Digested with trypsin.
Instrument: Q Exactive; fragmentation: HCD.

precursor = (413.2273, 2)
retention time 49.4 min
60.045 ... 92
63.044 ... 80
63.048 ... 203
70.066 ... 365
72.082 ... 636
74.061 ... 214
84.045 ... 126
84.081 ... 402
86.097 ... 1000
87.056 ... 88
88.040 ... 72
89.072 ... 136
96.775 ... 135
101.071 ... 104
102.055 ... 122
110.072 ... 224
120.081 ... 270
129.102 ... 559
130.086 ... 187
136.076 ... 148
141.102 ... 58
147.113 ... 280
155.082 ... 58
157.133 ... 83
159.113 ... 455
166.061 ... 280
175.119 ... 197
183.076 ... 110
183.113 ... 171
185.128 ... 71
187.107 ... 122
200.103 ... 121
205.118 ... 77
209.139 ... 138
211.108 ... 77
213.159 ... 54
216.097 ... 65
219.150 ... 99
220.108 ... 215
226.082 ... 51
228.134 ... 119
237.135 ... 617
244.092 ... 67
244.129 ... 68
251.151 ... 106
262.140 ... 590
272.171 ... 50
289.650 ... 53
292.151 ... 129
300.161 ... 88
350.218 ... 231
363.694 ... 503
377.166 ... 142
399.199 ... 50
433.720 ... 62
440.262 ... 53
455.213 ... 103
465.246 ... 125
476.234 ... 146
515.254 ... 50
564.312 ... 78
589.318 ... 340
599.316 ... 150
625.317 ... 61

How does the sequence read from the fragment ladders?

Precursor (2+) at m/z 413.2273: neutral mass 824.440 Da.

y series, read from the C-terminus, starting from water plus a proton (19.018):
y1 147.113: +128.095 = K
y2 262.140: +115.027 = D
y3 377.166: +115.026 = D
y4 476.234: +99.068 = V
y5 589.318: +113.084 = L/I
Taking the last y ion from MH+ leaves 236.13 = a gap that fits H + V (order open)

b series | from N-terminus | start H+ (1.007):
b2 237.135: +236.128 = a gap that fits H + V (order open)
b3 350.218: +113.083 = L/I
b5 564.312: +214.094 = a gap that fits D + V (order open)
MH+ - H2O - last b ion: 243.12 = a gap that fits D + K, or R + S (order open)

The steps fix (236.128 Da)LVDDK, where a mass stands for residues that they leave open. Leu and Ile weigh the same, so both are written L.

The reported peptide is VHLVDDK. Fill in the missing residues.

- VH: calculated 236.127, observed 236.128
Its calculated mass is 824.439 Da, and the precursor gives 824.440.

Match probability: 99%
Interpreted peaks:
mz,ion
86.097,L/I immonium
72.082,V immonium
237.135,b2
262.140,y2
129.102,y1-H2O
363.694,y6^2
84.081,K-NH3 immonium
589.318,y5
147.113,y1
350.218,b3
110.072,H immonium
130.086,y1-NH3
476.234,y4
377.166,y3
209.139,a2
465.246,int. HLVD
251.151,int. HL
564.312,b5
88.040,D immonium
244.129,y2-H2O
213.159,int. LV